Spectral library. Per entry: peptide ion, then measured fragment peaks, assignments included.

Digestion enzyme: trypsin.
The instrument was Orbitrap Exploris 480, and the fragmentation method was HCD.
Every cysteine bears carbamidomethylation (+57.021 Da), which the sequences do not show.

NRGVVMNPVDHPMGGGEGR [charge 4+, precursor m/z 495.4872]
    101.071|5
    104.053|22 imm. M
    110.071|13 imm. H
    120.081|9
    129.102|17
    130.086|5
    136.076|15
    147.112|10
    157.097|10
    166.061|6
    175.119|6 y1
    185.093|5
    187.144|100
    215.139|27
    223.156|5
    234.123|5
    246.181|7
    251.150|16
    272.123|6
    274.124|5
    310.175|7
    380.672|9 y8^2
    403.520|6 y12^3
    427.241|11 b4
    430.179|8
    438.221|13
    446.271|5
    449.208|11 y9^2
    473.239|5
    477.745|6
    485.759|6
    486.264|8
    486.755|20
    498.311|7 a5
    506.717|4 y10^2
    517.313|9
    518.276|5
    526.309|31 b5
    532.248|10 y6
    574.291|6
    604.777|27 y12^2
    617.342|7
    618.335|9
    657.349|13 b6
    661.801|4 y13^2
    667.282|5
    674.380|4
    675.334|12
    717.395|13
    738.378|23
    745.340|4
    760.338|24 y8
    771.386|5 b7
    776.382|90
    806.427|7
    832.445|6
    834.405|4
    876.448|5
    877.428|5
    889.464|19
    891.434|12
    893.454|12
    897.396|4 y9
    904.437|5
Confidence: near certain, 99%

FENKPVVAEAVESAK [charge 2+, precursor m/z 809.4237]
    120.081|5 imm. F
    122.180|2
    129.102|13 y1-H2O
    130.086|2 y1-NH3
    136.075|2
    147.113|5 y1
    155.081|3
    209.091|2
    218.149|3 y2
    225.134|2
    226.118|8
    240.170|5
    243.145|15
    248.160|7
    249.123|5 a2
    267.116|2
    268.165|9
    277.118|10 b2
    295.110|4
    305.182|3 y3
    337.150|3
    351.202|4
    361.244|2
    365.218|3
    369.213|7
    383.154|1
    387.228|2
    391.161|6 b3
    434.224|3 y4
    445.194|2
    449.184|4
    497.307|6
    502.229|4 b4-NH3
    515.318|100
    519.255|4 b4
    534.273|6 b10-H2O^2
    550.310|1
    562.268|9
    567.314|2 int(PVVAEA)
    604.330|2 y6
    607.346|2
    614.348|3 y12^2
    645.300|2
    663.307|4
    666.380|2
    671.371|4 y13^2
    678.381|5
    715.373|1 b6
    733.370|2 y7
    765.392|2
    777.882|3
    791.410|6
    792.403|2
    795.422|2
    800.418|2 precursor-H2O^2
    800.917|4 precursor-NH3^2
    804.408|5 y8
    814.445|2 b7
    903.476|4 y9
    943.502|2
    1002.544|3 y10
    1099.598|55 y11
    1227.701|1 y12
    1341.733|1 y13
Confidence: near certain, 99%

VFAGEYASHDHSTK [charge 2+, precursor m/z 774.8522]
    120.080|53 imm. F
    129.102|14 y1-H2O
    130.086|5 y1-NH3
    136.075|4 imm. Y
    147.112|13 y1
    191.117|4 int(FA-CO)
    219.114|6 int(FA)
    219.148|100 a2
    247.143|80 b2
    248.155|14
    258.108|14 int(AGE)
    276.132|5 int(FAG)
    318.180|16 b3
    335.192|20 y3
    357.177|5
    375.203|7 b4
    405.174|11 int(FAGE)
    421.170|5 int(AGEY)
    454.239|5 y4-H2O
    472.250|27 y4
    476.249|7 a5
    504.243|8 b5
    523.235|9 y9^2
    587.277|14 y5
    588.267|8
    607.264|7 y11-H2O^2
    616.269|29 y11^2
    639.294|5
    642.781|14 y12-H2O^2
    651.787|65 y12^2
    667.311|5 b6
    667.667|5
    673.824|5
    682.829|4
    692.798|5 b13-H2O^2
    702.321|6
    711.340|25
    716.312|10 y13-H2O^2
    724.336|18 y6
    725.324|47 y13^2
    742.899|4
    756.843|6
    757.374|26
    758.366|45
    760.283|4
    765.851|28 precursor-H2O^2
    766.359|39 precursor-H2O^2+i
    793.356|5 y7-H2O
    811.367|39 y7
    831.321|6
    864.395|7 y8-H2O
    882.404|44 y8
    968.390|4
    991.500|4
    1027.454|8 y9-H2O
    1045.467|49 y9
    1077.460|11 b10
    1156.483|5
    1174.506|15 y10
    1213.517|6 y11-H2O
    1214.522|12 b11
    1231.531|47 y11
    1284.555|10 y12-H2O
    1302.567|66 y12
Confidence: very likely, 90%

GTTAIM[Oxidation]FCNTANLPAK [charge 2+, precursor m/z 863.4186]
    110.071|4
    129.102|9 y1-H2O
    130.086|5 y1-NH3
    147.113|16 y1
    169.097|4 int(PA)
    180.102|6
    218.150|7 y2
    224.103|12
    242.113|28 b3-H2O
    260.124|8 b3
    261.127|9 int(IM[Oxidation])
    285.155|5
    287.135|5 int(NTA)
    295.143|6
    297.192|4 y3-H2O
    303.167|7 a4
    313.150|44 b4-H2O
    315.202|100 y3
    324.130|7
    331.161|44 b4
    398.240|4
    408.228|5
    416.251|9 a5
    426.234|11 b5-H2O
    428.287|16 y4
    433.212|4 int(TAIM[Oxidation])
    444.245|12 b5
    460.185|4
    478.195|4
    527.279|5 b6-CH4SO
    542.329|12 y5
    555.258|4
    573.270|8 b6-H2O
    591.281|6 b6
    613.367|13 y6
    641.799|11 y11^2
    666.342|4 y12-CH4SO^2
    674.330|4
    698.341|7 y12^2
    714.416|11 y7
    720.342|4 b7-H2O
    804.329|4
    821.364|6
    828.458|20 y8
    831.422|21 precursor-CH4SO^2
    845.417|5
    854.413|7 precursor-H2O^2
    951.373|5
    968.395|11
    971.462|5 y9-NH3
    988.487|45 y9
    1118.525|6 y10-NH3
    1135.555|70 y10
    1218.592|28 y11-CH4SO
    1265.569|5 y11-NH3
    1282.591|71 y11
    1331.674|10 y12-CH4SO
    1347.635|4 b13-CH4SO
    1394.619|4 b13-NH3
    1395.672|20 y12
    1402.733|8
    1403.714|4
    1411.636|8 b13
    1466.706|6 y13
Confidence: near certain, 99%